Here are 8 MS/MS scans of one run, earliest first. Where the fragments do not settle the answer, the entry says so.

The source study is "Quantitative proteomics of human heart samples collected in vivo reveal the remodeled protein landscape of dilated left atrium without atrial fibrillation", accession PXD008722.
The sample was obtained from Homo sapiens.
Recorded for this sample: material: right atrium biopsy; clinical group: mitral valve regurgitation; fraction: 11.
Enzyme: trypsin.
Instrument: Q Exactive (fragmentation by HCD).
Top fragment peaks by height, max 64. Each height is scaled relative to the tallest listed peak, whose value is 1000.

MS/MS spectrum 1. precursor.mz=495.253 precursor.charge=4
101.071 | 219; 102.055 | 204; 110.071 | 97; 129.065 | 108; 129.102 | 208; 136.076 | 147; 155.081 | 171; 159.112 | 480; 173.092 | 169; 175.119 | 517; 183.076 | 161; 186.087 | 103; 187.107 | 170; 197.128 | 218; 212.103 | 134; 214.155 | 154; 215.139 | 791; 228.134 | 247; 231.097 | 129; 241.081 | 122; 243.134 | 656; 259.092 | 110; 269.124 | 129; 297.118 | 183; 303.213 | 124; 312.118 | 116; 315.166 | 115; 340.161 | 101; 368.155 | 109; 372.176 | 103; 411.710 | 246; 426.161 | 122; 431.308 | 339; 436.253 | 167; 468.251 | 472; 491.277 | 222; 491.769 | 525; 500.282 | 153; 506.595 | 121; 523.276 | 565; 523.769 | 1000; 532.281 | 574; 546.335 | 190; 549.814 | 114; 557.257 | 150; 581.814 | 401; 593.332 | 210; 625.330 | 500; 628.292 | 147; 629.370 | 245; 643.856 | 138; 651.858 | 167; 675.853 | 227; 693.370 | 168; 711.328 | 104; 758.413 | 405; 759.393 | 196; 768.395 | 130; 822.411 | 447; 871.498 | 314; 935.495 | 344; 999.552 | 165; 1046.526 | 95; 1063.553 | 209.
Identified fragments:
mz,ion
175.12,y1 +R
303.21,y2 +K
431.31,y3 +K
546.34,y4 +N[+0.9840]
693.37,y5 +M[+15.9949]
822.41,y6 +E
411.71,y6(2+)
935.50,y7 +I
468.25,y7(2+)
1063.55,y8 +Q
532.28,y8(2+)
581.81,y9(2+) +V
625.33,y10(2+) +S
675.85,y11(2+) +T
768.40,y14(2+) +GGA
243.13,b2 +LE
372.18,b3 +E
557.26,b6 +AGG
628.29,b7 +A
629.37,y5-64
758.41,y6-64
871.50,y7-64
436.25,y7-64(2+)
999.55,y8-64
1046.53,y8-17
500.28,y8-64(2+)
523.28,y8-18(2+)
523.77,y8-17(2+)
549.81,y9-64(2+)
593.33,y10-64(2+)
643.86,y11-64(2+)
759.39,y14-18(2+)
711.33,b8-18
215.14,a2
129.07,int. AG
155.08,int. AT-18
159.11,int. SV-28
173.09,int. AT
186.09,int. AGG
187.11,int. SV
228.13,int. VQ
231.10,int. EE-28
241.08,int. EE-18
259.09,int. EE
315.17,int. SVQ
101.07,Q immonium
102.06,E immonium
Ranking:
1. LEEAGGATSVQIEM[+15.9949]N[+0.9840]KKR	confident
PTMs: oxidation on M14 and deamidation on N15
Precursor neutral mass: 1976.983 Da

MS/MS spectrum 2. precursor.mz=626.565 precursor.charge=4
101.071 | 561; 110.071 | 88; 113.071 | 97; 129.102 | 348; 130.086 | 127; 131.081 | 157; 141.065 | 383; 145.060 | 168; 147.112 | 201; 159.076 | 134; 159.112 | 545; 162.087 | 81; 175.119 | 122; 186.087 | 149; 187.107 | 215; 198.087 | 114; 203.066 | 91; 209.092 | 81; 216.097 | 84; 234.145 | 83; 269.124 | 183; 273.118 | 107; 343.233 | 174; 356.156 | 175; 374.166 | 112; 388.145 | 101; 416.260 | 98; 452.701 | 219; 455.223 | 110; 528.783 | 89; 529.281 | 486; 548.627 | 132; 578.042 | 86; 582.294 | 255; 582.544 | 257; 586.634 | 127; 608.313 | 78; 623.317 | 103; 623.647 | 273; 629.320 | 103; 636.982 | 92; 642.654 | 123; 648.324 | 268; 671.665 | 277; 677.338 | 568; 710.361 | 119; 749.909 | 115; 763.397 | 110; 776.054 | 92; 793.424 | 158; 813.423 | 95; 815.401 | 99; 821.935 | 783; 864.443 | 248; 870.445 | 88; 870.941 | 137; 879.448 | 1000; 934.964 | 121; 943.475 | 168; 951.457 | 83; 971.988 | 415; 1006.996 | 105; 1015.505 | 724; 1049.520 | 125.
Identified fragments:
mz,ion
147.11,y1 +K
234.15,y2 +S
749.91,y13(2+)
793.42,y14(2+) +S
529.28,y14(3+)
821.94,y15(2+) +G
879.45,y16(2+) +D
586.63,y16(3+)
943.48,y17(2+) +Q
629.32,y17(3+)
971.99,y18(2+) +G
648.32,y18(3+)
1015.51,y19(2+) +S
677.34,y19(3+)
710.36,y20(3+) +V
159.08,b2 +GT
374.17,b4 +QS
129.10,y1-18
130.09,y1-17
813.42,y15-17(2+)
870.45,y16-18(2+)
870.94,y16-17(2+)
934.96,y17-17(2+)
1007.00,y19-17(2+)
141.07,b2-18
269.12,b3-18
356.16,b4-18
455.22,b5-18
131.08,a2
145.06,int. SG
159.11,int. SV-28
186.09,int. GQ
187.11,int. SV
198.09,int. QS-18
216.10,int. QS
273.12,int. SGQ
388.15,int. SGQD
101.07,Q immonium
Ranking:
1. GTQSVSGQDGSSQRPTPTRIPMSK at M+1	probable
PTMs: none
Source protein: Filamin-A-interacting protein 1 (FILIP1, Q7Z7B0)
Position in protein: 1141-1164
Precursor neutral mass: 2502.231 Da (M+1 peak)

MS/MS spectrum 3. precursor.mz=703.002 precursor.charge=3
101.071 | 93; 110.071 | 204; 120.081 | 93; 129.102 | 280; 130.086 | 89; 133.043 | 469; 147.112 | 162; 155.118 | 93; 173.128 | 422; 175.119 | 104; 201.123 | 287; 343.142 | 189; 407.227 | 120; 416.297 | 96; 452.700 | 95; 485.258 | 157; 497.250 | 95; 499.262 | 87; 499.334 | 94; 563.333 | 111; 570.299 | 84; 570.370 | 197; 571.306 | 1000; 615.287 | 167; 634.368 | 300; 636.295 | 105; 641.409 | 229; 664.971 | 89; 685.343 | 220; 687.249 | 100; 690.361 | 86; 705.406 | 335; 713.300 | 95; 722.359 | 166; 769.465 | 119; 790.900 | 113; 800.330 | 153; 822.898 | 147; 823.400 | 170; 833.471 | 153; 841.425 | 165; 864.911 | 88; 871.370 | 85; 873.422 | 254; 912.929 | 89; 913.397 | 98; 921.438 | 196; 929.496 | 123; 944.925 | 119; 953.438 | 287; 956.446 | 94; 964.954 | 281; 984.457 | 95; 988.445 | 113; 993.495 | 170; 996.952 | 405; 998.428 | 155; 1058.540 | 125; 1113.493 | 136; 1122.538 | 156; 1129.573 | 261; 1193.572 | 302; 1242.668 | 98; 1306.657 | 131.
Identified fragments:
mz,ion
147.11,y1 +K
416.30,y3 +LR
563.33,y4 +M[+15.9949]
634.37,y5 +A
705.41,y6 +A
833.47,y7 +Q
993.50,y8 +C[+57.0215]
497.25,y8(2+)
1122.54,y9 +E
1193.57,y10 +A
1306.66,y11 +L
722.36,y12(2+) +H
822.90,y14(2+) +SN
873.42,y15(2+) +T
953.44,y16(2+) +C[+57.0215]
996.95,y17(2+) +S
664.97,y17(3+)
201.12,b2 +LS
800.33,b7
984.46,b9 +LA
1113.49,b10 +E
129.10,y1-18
130.09,y1-17
499.33,y4-64
570.37,y5-64
641.41,y6-64
769.47,y7-64
929.50,y8-64
1058.54,y9-64
1129.57,y10-64
690.36,y12-64(2+)
790.90,y14-64(2+)
841.43,y15-64(2+)
864.91,y15-17(2+)
921.44,y16-64(2+)
944.93,y16-17(2+)
964.95,y17-64(2+)
988.45,y17-17(2+)
343.14,b3-18
173.13,a2
101.07,Q immonium
110.07,H immonium
133.04,C(cam) immonium
823.40,y14(2+) isotope
Ranking:
1. LSC[+57.0215]TSNHLAEC[+57.0215]QAAM[+15.9949]LRK at M+1	confident
PTMs: carbamidomethylation on C3, carbamidomethylation on C11 and oxidation on M15
Source protein: FYVE and coiled-coil domain-containing protein 1 (FYCO1, Q9BQS8)
Position in protein: 1060-1077
Precursor neutral mass: 2105.984 Da (M+1 peak)

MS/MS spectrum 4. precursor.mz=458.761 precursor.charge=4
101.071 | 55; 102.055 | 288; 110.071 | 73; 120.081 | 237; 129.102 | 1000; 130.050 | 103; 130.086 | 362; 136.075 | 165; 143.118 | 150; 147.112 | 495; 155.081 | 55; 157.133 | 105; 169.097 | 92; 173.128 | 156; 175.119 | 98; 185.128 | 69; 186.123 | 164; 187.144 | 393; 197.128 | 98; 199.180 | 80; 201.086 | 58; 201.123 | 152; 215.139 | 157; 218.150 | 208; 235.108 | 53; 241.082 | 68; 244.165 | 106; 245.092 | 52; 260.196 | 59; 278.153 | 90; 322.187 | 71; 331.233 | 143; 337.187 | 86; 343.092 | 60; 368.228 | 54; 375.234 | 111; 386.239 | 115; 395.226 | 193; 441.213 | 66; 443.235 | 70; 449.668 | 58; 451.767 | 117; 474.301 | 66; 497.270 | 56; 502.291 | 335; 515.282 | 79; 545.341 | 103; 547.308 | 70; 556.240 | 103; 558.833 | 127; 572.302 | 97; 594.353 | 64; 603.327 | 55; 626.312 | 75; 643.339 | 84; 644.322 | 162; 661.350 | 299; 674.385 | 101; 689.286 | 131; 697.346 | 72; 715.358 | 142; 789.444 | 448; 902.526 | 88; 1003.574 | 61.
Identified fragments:
mz,ion
147.11,y1 +K
218.15,y2 +A
331.23,y3 +I
547.31,y5 +TD
661.35,y6 +N
789.44,y7 +K
395.23,y7(2+)
902.53,y8 +I
451.77,y8(2+)
1003.57,y9 +T
502.29,y9(2+)
558.83,y10(2+) +L
594.35,y11(2+) +A
186.12,b2 +GK
386.24,b4 +TV
515.28,b5 +E
644.32,b6 +E
715.36,b7 +A
129.10,y1-18
130.09,y1-17
201.12,y2-17
643.34,y6-18
169.10,b2-17
368.23,b4-18
497.27,b5-18
626.31,b6-18
697.35,b7-18
157.13,int. AL-28
185.13,int. AL
187.14,int. LT-28
197.13,int. LT-18
201.09,int. EA
215.14,int. LT
102.06,E immonium
Ranking:
1. GKTVEEALTIKNTDIAK at M+1	confident
PTMs: none
Source protein: Iron-sulfur cluster assembly enzyme ISCU (ISCU, Q9H1K1)
Position in protein: 111-127
Precursor neutral mass: 1831.015 Da (M+1 peak)

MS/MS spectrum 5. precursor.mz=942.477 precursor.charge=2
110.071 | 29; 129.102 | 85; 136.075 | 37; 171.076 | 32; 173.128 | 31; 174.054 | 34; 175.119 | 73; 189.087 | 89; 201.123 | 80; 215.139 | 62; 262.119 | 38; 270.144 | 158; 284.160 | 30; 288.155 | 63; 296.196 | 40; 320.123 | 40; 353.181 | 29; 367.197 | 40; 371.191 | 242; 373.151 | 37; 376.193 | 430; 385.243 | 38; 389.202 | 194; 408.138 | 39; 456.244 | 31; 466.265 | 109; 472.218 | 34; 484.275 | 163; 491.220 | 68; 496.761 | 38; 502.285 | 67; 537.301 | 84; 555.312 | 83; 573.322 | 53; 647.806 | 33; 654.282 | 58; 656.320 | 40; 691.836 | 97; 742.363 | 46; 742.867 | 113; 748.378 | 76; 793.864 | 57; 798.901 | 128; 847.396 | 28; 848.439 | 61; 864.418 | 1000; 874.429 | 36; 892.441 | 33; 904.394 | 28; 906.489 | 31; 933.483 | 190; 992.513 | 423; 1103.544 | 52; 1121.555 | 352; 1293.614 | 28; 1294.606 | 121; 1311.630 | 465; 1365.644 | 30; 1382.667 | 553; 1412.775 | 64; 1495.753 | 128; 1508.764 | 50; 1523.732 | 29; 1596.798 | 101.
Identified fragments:
mz,ion
175.12,y1 +R
376.19,y4 +GGS
491.22,y5 +D
654.28,y6 +Y
864.42,y8 +PL
992.51,y9 +K
496.76,y9(2+)
1121.56,y10 +E
1311.63,y11 +W[+3.9949]
656.32,y11(2+)
1382.67,y12 +A
691.84,y12(2+)
1495.75,y13 +L
748.38,y13(2+)
1596.80,y14 +T
798.90,y14(2+)
848.44,y15(2+) +V
189.09,b2 +ST
288.16,b3 +V
389.20,b4 +T
502.29,b5 +L
573.32,b6 +A
892.44,b8 +W[+3.9949]E
1508.76,b13
847.40,y8-17
1103.54,y10-18
1293.61,y11-18
1294.61,y11-17
647.81,y11-17(2+)
1365.64,y12-17
171.08,b2-18
270.14,b3-18
371.19,b4-18
484.28,b5-18
555.31,b6-18
874.43,b8-18
173.13,int. TV-28
201.12,int. TV
215.14,int. TL
262.12,int. AW[+3.9949]
320.12,int. W[+3.9949]E
385.24,int. VTLA
136.08,Y immonium
Ranking:
1. STVTLAW[+3.9949]EKPLYDGGSR	probable
PTMs: oxidation to kynurenine on W7
Source protein: Titin (TTN, Q8WZ42)
Position in protein: 30576-30592
Precursor neutral mass: 1882.939 Da

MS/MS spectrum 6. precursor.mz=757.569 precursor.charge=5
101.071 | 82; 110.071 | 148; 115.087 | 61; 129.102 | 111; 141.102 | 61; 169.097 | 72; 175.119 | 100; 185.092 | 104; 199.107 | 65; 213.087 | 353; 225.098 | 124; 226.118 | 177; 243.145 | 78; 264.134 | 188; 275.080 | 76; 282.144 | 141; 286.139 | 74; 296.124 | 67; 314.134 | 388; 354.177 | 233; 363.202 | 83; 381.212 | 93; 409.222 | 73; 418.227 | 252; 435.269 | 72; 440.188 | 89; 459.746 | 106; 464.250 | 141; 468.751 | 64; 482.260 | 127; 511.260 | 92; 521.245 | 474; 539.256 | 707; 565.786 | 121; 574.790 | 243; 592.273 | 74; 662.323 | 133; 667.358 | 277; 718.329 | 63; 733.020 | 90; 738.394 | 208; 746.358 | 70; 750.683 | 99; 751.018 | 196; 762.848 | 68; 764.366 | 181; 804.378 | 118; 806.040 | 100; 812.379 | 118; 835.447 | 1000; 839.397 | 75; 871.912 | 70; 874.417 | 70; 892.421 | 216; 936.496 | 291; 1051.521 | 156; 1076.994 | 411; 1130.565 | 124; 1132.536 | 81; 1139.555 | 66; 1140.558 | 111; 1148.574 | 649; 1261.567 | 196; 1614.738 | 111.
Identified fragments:
mz,ion
175.12,y1 +R
435.27,y3 +FL
667.36,y5 +TM
738.39,y6 +A
835.45,y7 +P
418.23,y7(2+)
936.50,y8 +T
468.75,y8(2+)
1051.52,y9 +D
1148.57,y10 +P
574.79,y10(2+)
225.10,b2 +HS
440.19,b4 +QS
539.26,b5 +V
764.37,b7 +PQ
892.42,b8 +Q
521.25,b14(3+)
1076.99,b19(2+)
718.33,b19(3+)
750.68,b20(3+) +P
409.22,y7-18(2+)
459.75,y8-18(2+)
1130.57,y10-18
565.79,y10-18(2+)
746.36,b7-18
874.42,b8-18
511.26,a5
141.10,int. PA-28
169.10,int. PA
185.09,int. PS
199.11,int. TP
213.09,int. PD
226.12,int. PQ
264.13,int. PPS-18
282.14,int. PPS
296.12,int. TPD-18
314.13,int. TPD
354.18,int. PQQ
381.21,int. PPSV
482.26,int. PPSVT
592.27,int. PHEVE
101.07,Q immonium
110.07,H immonium
751.02,b20(3+) isotope
Ranking:
1. HSQSVPQQPEDEAKPHEVEPPSVTPDTPATMFLR at M+2	probable
PTMs: none
Source protein: Cardiomyopathy-associated protein 5 (CMYA5, Q8N3K9)
Position in protein: 359-392
Precursor neutral mass: 3782.809 Da (M+2 peak)

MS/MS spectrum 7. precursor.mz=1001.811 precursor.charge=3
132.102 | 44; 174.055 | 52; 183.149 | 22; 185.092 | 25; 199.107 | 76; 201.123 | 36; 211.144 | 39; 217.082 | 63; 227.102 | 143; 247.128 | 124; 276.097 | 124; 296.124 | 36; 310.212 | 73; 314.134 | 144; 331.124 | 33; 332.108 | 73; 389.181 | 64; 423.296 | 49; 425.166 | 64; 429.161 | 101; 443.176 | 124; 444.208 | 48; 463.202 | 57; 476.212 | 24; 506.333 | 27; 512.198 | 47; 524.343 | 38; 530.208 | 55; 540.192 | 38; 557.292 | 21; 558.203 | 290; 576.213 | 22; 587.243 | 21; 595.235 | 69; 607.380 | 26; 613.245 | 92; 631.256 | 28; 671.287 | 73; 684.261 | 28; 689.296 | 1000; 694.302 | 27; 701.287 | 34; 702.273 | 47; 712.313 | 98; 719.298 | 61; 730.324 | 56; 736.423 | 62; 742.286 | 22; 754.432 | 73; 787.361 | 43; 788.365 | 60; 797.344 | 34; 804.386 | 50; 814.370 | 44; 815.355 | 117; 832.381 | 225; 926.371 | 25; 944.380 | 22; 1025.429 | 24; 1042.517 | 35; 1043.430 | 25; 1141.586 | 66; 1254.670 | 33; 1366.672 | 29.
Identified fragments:
mz,ion
132.10,y1 +L
247.13,y2 +D
463.20,y4 +SE
689.30,y6 +PE
788.37,y7 +V
276.10,b2 +GW[+31.9898]
389.18,b3 +I
476.21,b4 +S
719.30,b6 +EN
832.38,b7 +I
1042.52,b9 +PI
1141.59,b10 +V
1254.67,b11 +I
671.29,y6-18
587.24,b5-18
701.29,b6-18
702.27,b6-17
814.37,b7-18
815.36,b7-17
804.39,a7
183.15,int. IP-28
199.11,int. PT
201.12,int. IS
211.14,int. IP
217.08,int. SE
227.10,int. EP
296.12,int. PTD-18
310.21,int. PIV
314.13,int. PTD
331.12,int. SEN
332.11,int. TDD
423.30,int. IPIV
429.16,int. PTDD
443.18,int. EPTD
444.21,int. ISEN
524.34,int. PIVIT
530.21,int. PTDDT
558.20,int. PESED
631.26,int. PTDDTT
Ranking:
1. GW[+31.9898]ISENIPIVITTEPTDDTTVPESEDL	probable
PTMs: dioxidation on W2
Source protein: Myozenin-2 (MYOZ2, Q9NPC6)
Position in protein: 238-264
Precursor neutral mass: 3002.411 Da

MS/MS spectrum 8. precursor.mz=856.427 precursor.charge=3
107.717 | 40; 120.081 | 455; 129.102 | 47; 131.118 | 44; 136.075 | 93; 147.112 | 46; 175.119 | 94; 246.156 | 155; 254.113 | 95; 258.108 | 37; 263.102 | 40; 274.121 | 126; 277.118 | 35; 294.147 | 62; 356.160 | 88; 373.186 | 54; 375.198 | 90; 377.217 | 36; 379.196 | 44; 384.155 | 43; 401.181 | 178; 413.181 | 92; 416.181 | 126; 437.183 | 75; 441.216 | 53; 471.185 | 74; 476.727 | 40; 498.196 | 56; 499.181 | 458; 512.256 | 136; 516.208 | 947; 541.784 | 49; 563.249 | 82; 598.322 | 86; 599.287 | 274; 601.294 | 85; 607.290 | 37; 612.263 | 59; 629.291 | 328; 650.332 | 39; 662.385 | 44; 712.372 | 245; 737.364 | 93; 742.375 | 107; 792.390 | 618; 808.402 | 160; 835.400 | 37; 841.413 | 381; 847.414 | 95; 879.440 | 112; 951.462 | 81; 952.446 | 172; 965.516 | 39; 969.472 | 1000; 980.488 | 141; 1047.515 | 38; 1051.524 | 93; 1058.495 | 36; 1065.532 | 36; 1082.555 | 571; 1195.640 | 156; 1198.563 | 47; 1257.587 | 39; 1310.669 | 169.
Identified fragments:
mz,ion
175.12,y1 +R
246.16,y2 +A
375.20,y3 +E
512.26,y4 +H
599.29,y5 +S
712.37,y6 +L
841.41,y7 +E
969.47,y8 +Q
1082.56,y9 +I
541.78,y9(2+)
1195.64,y10 +L
598.32,y10(2+)
1310.67,y11 +D
951.46,y8-18
952.45,y8-17
476.73,y8-17(2+)
1065.53,y9-17
258.11,int. QE
263.10,int. N[+0.9840]F
120.08,F immonium
136.08,Y immonium
Ranking:
1. SYRWMRLN[+0.9840]FDLIQELSHEAR at M+2	likely
2. SYRWMRLNFDLIQELSHEAR at M+3	unlikely
The extra dalton could be deamidation or an isotope peak.
Source protein: Myosin-binding protein C, cardiac-type (MYBPC3, Q14896)
Position in protein: 815-834
Precursor neutral mass: 2566.259 Da (M+2 peak)